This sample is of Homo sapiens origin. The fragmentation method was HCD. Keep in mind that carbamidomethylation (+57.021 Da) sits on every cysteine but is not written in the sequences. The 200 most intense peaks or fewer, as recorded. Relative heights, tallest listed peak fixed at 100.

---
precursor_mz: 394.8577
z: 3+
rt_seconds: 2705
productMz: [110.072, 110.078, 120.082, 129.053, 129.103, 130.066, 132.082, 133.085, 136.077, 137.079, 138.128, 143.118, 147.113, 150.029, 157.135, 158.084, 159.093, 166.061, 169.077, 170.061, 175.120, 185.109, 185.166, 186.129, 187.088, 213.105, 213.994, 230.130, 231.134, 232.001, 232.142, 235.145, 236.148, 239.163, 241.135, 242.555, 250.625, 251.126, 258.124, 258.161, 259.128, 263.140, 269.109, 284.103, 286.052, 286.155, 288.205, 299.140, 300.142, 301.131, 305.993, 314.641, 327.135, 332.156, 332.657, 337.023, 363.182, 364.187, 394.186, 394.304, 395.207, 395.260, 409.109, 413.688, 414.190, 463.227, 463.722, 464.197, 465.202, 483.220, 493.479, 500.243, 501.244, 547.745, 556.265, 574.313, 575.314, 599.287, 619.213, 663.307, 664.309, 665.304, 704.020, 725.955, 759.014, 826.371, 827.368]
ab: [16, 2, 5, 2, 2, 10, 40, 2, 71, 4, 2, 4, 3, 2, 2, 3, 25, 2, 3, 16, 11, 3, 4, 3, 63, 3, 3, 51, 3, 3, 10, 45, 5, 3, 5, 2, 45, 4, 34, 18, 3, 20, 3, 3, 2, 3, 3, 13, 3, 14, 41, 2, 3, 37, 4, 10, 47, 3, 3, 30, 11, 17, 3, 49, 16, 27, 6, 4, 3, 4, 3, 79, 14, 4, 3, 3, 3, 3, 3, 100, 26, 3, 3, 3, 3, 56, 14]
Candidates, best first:
  AWVYYHMGR, probability 99%
Mods: none
Chemical formula: C56H75N15O12S
Error: +6.1 ppm
Share of listed intensity explained: 72%
Measured neutral mass: 1181.551 Da
Residues the ladder does not order: none
Assigned peaks: H immonium at 110.072; Y immonium at 136.077; Y immonium isotope at 137.079; W immonium at 159.093; y1+ at 175.120; a2+ at 230.130; a2+ isotope at 231.134; y2+ at 232.142; internal VY-CO at 235.145; internal VY-CO isotope at 236.148; y4++ at 250.625; y4++ isotope at 251.126; b2+ at 258.124; internal WV-CO at 258.161; b2+ isotope at 259.128; internal VY at 263.140; internal HM at 269.109; internal WV at 286.155; internal YY-CO at 299.140; internal YY-CO isotope at 300.142; internal YH at 301.131; internal YY at 327.135; y5++ at 332.156; y5++ isotope at 332.657; y3+ at 363.182; y3+ isotope at 364.187; y6++ at 413.688; y6++ isotope at 414.190; y7++ at 463.227; internal YYH at 464.197; y4-NH3+ at 483.220; y4+ at 500.243; y4+ isotope at 501.244; y8-NH3++ at 547.745; y8++ at 556.265; y5+ at 663.307; y5+ isotope at 664.309; y6+ at 826.371; y6+ isotope at 827.368